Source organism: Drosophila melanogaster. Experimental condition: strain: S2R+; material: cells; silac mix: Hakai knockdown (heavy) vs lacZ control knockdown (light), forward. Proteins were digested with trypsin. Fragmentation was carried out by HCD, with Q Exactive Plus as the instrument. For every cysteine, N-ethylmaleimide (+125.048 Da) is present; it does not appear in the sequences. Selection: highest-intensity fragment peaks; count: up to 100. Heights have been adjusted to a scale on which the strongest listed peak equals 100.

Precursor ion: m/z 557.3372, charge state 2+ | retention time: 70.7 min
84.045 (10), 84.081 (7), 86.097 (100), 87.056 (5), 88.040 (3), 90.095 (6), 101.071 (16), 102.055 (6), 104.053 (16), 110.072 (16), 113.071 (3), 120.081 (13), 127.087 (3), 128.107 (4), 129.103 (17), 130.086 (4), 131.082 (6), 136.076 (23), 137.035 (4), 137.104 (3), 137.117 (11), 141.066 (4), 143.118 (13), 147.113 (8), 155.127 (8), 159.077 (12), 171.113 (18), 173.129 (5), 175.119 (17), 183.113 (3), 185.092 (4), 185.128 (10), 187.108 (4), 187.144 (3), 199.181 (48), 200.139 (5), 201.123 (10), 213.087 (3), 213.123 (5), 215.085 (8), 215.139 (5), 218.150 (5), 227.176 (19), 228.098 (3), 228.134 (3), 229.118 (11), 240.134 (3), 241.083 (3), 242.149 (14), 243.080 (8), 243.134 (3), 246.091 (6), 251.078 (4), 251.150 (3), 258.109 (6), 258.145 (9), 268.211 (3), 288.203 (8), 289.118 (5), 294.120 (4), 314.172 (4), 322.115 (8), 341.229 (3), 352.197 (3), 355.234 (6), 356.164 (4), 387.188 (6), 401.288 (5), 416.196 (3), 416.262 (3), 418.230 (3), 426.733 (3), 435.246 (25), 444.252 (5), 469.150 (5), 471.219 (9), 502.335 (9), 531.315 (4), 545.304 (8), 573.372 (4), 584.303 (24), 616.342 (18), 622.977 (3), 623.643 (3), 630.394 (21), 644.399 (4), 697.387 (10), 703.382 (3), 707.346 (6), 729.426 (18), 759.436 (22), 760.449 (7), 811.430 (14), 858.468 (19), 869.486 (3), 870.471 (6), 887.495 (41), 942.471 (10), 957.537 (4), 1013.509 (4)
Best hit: IIQEGATLLR
Probability correct: 99%
Molecular formula: C49H88N14O15
Taxon: Drosophila melanogaster
Precursor neutral mass: 1112.660 Da
Stretches of unproven order: none
Peak annotations: 84.045 Imm-E-H2O | 86.097 Imm-L/I | 101.071 Imm-Q | 102.055 Imm-E | 175.119 y1 | 199.181 a2 | 227.176 b2 | 258.109 int EGA | 288.203 y2 | 355.234 b3 | 401.288 y3 | 435.246 y8-H2O++ | 444.252 y8++ | 502.335 y4 | 573.372 y5 | 630.394 y6 | 759.436 y7 | 869.486 y8-H2O | 870.471 y8-NH3 | 887.495 y8